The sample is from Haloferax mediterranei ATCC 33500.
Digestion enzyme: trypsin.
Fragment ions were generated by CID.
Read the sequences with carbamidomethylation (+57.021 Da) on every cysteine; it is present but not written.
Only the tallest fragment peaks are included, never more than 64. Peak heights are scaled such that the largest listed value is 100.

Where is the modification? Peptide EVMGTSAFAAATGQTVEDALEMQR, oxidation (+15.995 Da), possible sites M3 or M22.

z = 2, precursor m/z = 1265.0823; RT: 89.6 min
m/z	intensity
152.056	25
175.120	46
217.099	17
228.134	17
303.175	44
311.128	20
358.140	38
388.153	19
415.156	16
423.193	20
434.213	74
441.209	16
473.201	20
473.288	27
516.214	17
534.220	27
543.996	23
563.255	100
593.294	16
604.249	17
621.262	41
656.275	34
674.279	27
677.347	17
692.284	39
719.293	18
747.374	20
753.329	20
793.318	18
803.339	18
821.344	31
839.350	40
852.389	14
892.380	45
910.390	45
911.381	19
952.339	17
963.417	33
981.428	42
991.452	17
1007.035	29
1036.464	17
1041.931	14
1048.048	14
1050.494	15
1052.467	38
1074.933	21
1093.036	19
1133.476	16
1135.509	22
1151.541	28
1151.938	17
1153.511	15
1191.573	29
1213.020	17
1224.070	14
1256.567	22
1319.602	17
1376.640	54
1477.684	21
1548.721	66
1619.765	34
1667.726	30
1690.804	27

Supporting ion data: y3 at 434.213, y4 at 563.255 and y14 at 1548.721. Fit: M3, not M22. Localized to M3: EVM[Oxidation]GTSAFAAATGQTVEDALEMQR.

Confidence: 99%
Fragment matches:
mz,ion
175.120,y1 +R
303.175,y2 +Q
434.213,y3 +M
563.255,y4 +E
747.374,y6 +AL
991.452,y8 +ED
1191.573,y10 +TV
1319.602,y11 +Q
1376.640,y12 +G
1477.684,y13 +T
1548.721,y14 +A
1619.765,y15 +A
1690.804,y16 +A
534.220,b5
621.262,b6 +S
692.284,b7 +A
839.350,b8 +F
910.390,b9 +A
981.428,b10 +A
1052.467,b11 +A
1153.511,b12 +T
1667.726,b17
358.140,b3-H2O
415.156,b4-H2O
516.214,b5-H2O
674.279,b7-H2O
821.344,b8-H2O
892.380,b9-H2O
963.417,b10-H2O
1135.509,b12-H2O
1256.567,precursor-NH3++